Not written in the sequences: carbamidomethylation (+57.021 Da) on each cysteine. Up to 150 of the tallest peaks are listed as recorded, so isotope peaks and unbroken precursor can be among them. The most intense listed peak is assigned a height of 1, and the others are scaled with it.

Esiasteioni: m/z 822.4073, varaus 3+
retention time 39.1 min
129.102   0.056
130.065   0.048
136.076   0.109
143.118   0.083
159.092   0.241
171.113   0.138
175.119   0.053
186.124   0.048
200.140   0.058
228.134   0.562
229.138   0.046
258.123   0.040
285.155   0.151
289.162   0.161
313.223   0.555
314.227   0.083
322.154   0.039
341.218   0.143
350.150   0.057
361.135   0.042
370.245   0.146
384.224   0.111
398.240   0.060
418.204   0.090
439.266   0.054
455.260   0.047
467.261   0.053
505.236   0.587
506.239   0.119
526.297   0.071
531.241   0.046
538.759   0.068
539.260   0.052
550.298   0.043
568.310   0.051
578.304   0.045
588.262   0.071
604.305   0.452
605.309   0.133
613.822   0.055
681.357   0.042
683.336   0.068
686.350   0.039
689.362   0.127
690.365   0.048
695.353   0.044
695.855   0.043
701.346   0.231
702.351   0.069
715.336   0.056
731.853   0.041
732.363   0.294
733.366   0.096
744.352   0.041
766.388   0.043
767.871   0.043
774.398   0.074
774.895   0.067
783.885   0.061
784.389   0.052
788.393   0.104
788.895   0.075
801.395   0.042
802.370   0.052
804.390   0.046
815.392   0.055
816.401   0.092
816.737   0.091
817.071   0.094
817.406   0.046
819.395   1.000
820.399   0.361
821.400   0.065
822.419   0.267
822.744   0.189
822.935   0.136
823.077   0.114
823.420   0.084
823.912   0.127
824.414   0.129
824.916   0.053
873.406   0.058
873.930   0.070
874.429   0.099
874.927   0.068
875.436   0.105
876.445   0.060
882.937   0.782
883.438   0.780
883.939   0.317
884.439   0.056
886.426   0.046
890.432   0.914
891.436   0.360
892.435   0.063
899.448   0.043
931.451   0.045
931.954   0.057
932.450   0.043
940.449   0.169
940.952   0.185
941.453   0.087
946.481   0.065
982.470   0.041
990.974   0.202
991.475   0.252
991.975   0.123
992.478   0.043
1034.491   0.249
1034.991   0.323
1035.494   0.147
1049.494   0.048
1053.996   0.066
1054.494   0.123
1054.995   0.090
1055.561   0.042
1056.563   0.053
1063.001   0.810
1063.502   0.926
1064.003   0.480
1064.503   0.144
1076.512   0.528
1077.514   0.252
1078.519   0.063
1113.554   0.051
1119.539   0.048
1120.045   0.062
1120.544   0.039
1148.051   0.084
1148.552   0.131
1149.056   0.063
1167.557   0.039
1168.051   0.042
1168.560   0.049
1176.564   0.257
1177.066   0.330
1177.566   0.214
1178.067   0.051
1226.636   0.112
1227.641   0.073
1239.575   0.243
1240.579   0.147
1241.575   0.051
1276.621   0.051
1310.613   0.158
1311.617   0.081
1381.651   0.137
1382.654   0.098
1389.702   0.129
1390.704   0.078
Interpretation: IGGLGSTDPTGKAAYWASQVSENR
P(correct): 0.99
Mods: none | Elemental formula: C106H165N31O37 | Monoisotopic mass: 2464.1983 Da | Error: +0.7 ppm | Share of listed intensity explained: 89%
Peak labels: [(175.119, "y(1)"), (289.162, "y(2)"), (418.204, "y(3)"), (505.236, "y(4)"), (604.305, "y(5)"), (732.363, "y(6)"), (819.395, "y(7)"), (890.432, "y(8)"), (1076.512, "y(9)"), (538.759, "y(9)²⁺"), (1239.575, "y(10)"), (1310.613, "y(11)"), (1381.651, "y(12)"), (783.885, "y(14)²⁺"), (882.937, "y(16)²⁺"), (940.449, "y(17)²⁺"), (990.974, "y(18)²⁺"), (1034.491, "y(19)²⁺"), (1063.001, "y(20)²⁺"), (1119.539, "y(21)²⁺"), (1148.051, "y(22)²⁺"), (1176.564, "y(23)²⁺"), (171.113, "b(2)"), (228.134, "b(3)"), (341.218, "b(4)"), (398.240, "b(5)"), (701.346, "b(8)"), (899.448, "b(10)"), (578.304, "b(13)²⁺"), (1226.636, "b(14)"), (613.822, "b(14)²⁺"), (1389.702, "b(15)"), (695.353, "b(15)²⁺"), (788.393, "b(16)²⁺"), (931.451, "b(19)²⁺"), (715.336, "y(6)-NH3"), (802.370, "y(7)-NH3"), (873.406, "y(8)-NH3"), (873.930, "y(16)-H2O²⁺"), (874.429, "y(16)-NH3²⁺"), (1053.996, "y(20)-H2O²⁺"), (1054.494, "y(20)-NH3²⁺"), (1167.557, "y(23)-H2O²⁺"), (467.261, "b(6)-H2O"), (568.310, "b(7)-H2O"), (683.336, "b(8)-H2O"), (686.350, "b(15)-H2O²⁺"), (815.392, "b(17)-NH3²⁺"), (143.118, "a(2)"), (200.140, "a(3)"), (313.223, "a(4)"), (370.245, "a(5)"), (816.401, "parent-H2O³⁺"), (186.124, "internal GK"), (258.123, "internal WA"), (285.155, "internal GGLG"), (322.154, "internal YW-CO"), (350.150, "internal YW"), (361.135, "internal GSTD"), (384.224, "internal PTGK"), (455.260, "internal PTGKA"), (526.297, "internal PTGKAA"), (136.076, "imm. Y"), (159.092, "imm. W"), (229.138, "b(3) isotope"), (314.227, "a(4) isotope"), (506.239, "y(4) isotope"), (539.260, "y(9)²⁺ isotope"), (605.309, "y(5) isotope"), (695.855, "b(15)²⁺ isotope"), (702.351, "b(8) isotope"), (733.366, "y(6) isotope"), (784.389, "y(14)²⁺ isotope"), (788.895, "b(16)²⁺ isotope"), (816.737, "parent-H2O³⁺ isotope"), (817.071, "parent-H2O³⁺ 2nd isotope"), (817.406, "parent-H2O³⁺ 3rd isotope"), (820.399, "y(7) isotope"), (821.400, "y(7) 2nd isotope"), (874.927, "y(16)-NH3²⁺ isotope"), (875.436, "y(16)-NH3²⁺ 2nd isotope"), (883.438, "y(16)²⁺ isotope"), (883.939, "y(16)²⁺ 2nd isotope"), (884.439, "y(16)²⁺ 3rd isotope"), (891.436, "y(8) isotope"), (892.435, "y(8) 2nd isotope"), (931.954, "b(19)²⁺ isotope"), (932.450, "b(19)²⁺ 2nd isotope"), (940.952, "y(17)²⁺ isotope"), (941.453, "y(17)²⁺ 2nd isotope"), (991.475, "y(18)²⁺ isotope"), (991.975, "y(18)²⁺ 2nd isotope"), (992.478, "y(18)²⁺ 3rd isotope"), (1034.991, "y(19)²⁺ isotope"), (1035.494, "y(19)²⁺ 2nd isotope"), (1054.995, "y(20)-NH3²⁺ isotope"), (1063.502, "y(20)²⁺ isotope"), (1064.003, "y(20)²⁺ 2nd isotope"), (1064.503, "y(20)²⁺ 3rd isotope"), (1077.514, "y(9) isotope"), (1078.519, "y(9) 2nd isotope"), (1120.045, "y(21)²⁺ isotope"), (1120.544, "y(21)²⁺ 2nd isotope"), (1148.552, "y(22)²⁺ isotope"), (1149.056, "y(22)²⁺ 2nd isotope"), (1168.051, "y(23)-H2O²⁺ isotope"), (1168.560, "y(23)-H2O²⁺ 2nd isotope"), (1177.066, "y(23)²⁺ isotope"), (1177.566, "y(23)²⁺ 2nd isotope"), (1178.067, "y(23)²⁺ 3rd isotope"), (1227.641, "b(14) isotope"), (1240.579, "y(10) isotope"), (1241.575, "y(10) 2nd isotope"), (1311.617, "y(11) isotope"), (1382.654, "y(12) isotope"), (1390.704, "b(15) isotope")]

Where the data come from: The sample: run type: standard. Dissociation method: HCD. Material: synthetic peptides.